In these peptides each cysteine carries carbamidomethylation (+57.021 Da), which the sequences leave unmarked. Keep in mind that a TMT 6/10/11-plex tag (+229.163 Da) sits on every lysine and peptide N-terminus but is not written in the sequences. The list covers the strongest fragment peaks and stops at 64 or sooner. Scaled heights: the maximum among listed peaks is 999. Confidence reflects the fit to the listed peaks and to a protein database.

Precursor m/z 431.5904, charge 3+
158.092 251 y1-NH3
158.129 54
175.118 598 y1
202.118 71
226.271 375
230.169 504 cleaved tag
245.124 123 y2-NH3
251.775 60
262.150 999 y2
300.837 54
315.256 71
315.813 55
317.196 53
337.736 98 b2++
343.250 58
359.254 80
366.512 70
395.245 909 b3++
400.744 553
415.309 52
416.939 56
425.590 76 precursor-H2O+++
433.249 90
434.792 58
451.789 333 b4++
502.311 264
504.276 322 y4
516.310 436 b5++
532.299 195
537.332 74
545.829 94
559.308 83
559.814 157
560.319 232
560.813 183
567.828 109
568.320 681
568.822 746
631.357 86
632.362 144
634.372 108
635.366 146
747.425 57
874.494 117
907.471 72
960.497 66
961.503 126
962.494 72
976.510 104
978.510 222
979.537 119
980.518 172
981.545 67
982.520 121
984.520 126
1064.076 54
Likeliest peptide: SKDLESR (prob. 95%)
Theoretical neutral mass: 1291.7502 Da
Precursor error: -0.6 ppm
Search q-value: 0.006
Order not shown by the fragments: S1-K2

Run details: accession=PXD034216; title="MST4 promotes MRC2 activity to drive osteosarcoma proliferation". The sample derives from Homo sapiens. Experimental condition: strain: SaOS-2; material: osteosarcoma cells; tmt mix: MST4 overexpression and empty vector control, three replicates each. Peptides were generated by digestion with trypsin. Fragmentation by HCD; spectra measured on Orbitrap Fusion.